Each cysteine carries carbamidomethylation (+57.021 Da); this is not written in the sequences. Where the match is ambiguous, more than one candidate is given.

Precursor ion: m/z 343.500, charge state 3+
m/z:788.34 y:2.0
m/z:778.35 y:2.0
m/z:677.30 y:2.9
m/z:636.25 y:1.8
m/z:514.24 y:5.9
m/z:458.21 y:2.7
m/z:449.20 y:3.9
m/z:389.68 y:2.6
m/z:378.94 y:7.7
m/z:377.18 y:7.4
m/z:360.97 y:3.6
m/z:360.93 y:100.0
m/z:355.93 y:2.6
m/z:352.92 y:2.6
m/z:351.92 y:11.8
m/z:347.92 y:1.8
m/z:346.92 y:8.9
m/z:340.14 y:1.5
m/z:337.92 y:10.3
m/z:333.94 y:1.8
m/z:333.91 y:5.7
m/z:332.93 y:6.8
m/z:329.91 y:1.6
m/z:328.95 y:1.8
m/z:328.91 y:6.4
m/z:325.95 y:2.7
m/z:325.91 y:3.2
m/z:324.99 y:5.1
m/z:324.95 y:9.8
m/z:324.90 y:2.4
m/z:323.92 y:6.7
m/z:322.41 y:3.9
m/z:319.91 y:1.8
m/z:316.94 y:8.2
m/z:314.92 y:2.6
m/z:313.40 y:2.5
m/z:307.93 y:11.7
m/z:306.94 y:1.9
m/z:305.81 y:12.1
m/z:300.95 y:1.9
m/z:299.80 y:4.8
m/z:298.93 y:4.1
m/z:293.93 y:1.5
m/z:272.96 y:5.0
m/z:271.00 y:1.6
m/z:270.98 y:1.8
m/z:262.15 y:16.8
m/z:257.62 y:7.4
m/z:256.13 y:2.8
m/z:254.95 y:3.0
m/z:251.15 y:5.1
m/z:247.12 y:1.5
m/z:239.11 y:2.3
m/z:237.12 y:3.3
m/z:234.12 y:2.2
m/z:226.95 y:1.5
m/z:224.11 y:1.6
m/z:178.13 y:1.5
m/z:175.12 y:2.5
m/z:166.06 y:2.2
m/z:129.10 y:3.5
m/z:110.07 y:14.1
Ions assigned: y1 +R (175.12), y2 +S (262.15), y3 +D (377.18), y4 +H (514.24), y4(2+) (257.62), y5 +Y (677.30), y6 +T (778.35), y6(2+) (389.68), y7(2+) +H (458.21), y7(3+) (305.81), b2 +LH (251.15), y7-18(2+) (449.20), Imm-H (110.07)
Peptide call: LHTYHDSR (90%)
PTMs: none | Formula: C44H65N15O14 | Explained intensity: 23% | From protein: Septin-6 (SEPTIN6, Q14141) | Residues: 140-147 | Protein's organism: Homo sapiens | Measured neutral mass: 1027.478 Da | Stretches of unproven order: none

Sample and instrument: Sample origin: Homo sapiens. Fragmented using HCD.